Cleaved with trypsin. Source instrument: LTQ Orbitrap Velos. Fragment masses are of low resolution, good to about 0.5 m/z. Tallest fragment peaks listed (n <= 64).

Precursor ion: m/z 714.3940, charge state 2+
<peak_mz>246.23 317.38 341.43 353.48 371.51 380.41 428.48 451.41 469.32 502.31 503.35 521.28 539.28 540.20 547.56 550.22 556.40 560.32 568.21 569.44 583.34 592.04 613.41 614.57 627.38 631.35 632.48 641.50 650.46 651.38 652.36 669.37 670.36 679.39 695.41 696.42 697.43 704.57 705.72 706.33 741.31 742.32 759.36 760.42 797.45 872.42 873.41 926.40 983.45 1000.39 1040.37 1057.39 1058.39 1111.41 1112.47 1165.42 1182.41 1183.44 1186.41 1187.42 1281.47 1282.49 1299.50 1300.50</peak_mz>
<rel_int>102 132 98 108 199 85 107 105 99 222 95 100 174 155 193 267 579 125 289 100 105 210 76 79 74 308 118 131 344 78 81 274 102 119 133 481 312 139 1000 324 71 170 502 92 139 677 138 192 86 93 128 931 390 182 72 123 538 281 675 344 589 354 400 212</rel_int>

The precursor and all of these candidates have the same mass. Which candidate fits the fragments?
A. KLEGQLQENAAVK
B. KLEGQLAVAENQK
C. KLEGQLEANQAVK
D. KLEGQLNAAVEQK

Option: A; peptide: KLEGQLQENAAVK. The counts of b and y ions that match are 24 for A, 14 for B, 20 for C and 15 for D.

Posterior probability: 0.99
Fragment matches:
246.23	y(2)
317.38	y(3)
502.31	y(5)
631.35	y(6)
759.36	y(7)
380.41	y(7)²⁺
872.42	y(8)
1000.39	y(9)
1057.39	y(10)
1186.41	y(11)
1299.50	y(12)
650.46	y(12)²⁺
556.40	b(5)
669.37	b(6)
797.45	b(7)
926.40	b(8)
1040.37	b(9)
1111.41	b(10)
1182.41	b(11)
1281.47	b(12)
613.41	y(6)-H2O
741.31	y(7)-H2O
742.32	y(7)-NH3
983.45	y(9)-NH3
539.28	b(5)-NH3
652.36	b(6)-NH3
1165.42	b(11)-NH3
705.72	precursor-H2O²⁺
706.33	precursor-NH3²⁺
503.35	y(5) iso1
632.48	y(6) iso1
670.36	b(6) iso1
760.42	y(7) iso1
873.41	y(8) iso1
1058.39	y(10) iso1
1112.47	b(10) iso1
1183.44	b(11) iso1
1187.42	y(11) iso1
1282.49	b(12) iso1
1300.50	y(12) iso1